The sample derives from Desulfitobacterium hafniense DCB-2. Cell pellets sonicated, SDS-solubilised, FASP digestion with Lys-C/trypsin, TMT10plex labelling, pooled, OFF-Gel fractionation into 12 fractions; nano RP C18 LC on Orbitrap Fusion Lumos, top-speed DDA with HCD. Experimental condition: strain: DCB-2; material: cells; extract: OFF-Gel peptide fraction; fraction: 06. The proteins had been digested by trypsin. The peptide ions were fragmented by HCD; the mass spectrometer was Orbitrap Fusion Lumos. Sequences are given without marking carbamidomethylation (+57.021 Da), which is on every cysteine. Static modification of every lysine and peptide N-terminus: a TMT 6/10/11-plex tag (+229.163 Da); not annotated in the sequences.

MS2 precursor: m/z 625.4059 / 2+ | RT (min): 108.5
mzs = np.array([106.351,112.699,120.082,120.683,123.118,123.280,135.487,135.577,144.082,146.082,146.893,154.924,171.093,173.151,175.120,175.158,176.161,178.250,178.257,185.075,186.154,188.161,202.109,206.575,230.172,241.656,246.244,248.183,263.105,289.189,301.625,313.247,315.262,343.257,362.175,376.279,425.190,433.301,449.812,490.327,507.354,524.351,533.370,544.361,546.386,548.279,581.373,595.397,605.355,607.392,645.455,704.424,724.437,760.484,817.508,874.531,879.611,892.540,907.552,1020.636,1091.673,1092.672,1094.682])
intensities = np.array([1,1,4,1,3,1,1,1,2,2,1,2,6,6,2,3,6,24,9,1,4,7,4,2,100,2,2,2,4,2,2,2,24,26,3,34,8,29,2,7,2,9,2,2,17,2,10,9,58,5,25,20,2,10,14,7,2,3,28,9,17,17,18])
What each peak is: 120.08 immonium F; 230.17 cleaved tag; 263.11 internal FN[Deamidated]; 315.26 a1; 343.26 b1; 362.18 internal FN[Deamidated]V; 376.28 y1; 433.30 y2; 490.33 b2; 546.39 y3; 605.36 b3; 645.46 y4; 704.42 b4; 760.48 y5; 817.51 b5; 874.53 b6; 907.55 y6
Peptide matches:
#1 IFN[Deamidated]VLGK, probability 99%
Mods: deamidation on N3; Formula: C54[13C]8H102N10[15N]2O14; Cleavages seen: 6 of 6; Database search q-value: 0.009; Observed mass: 1248.797 Da; Order not shown by the fragments: none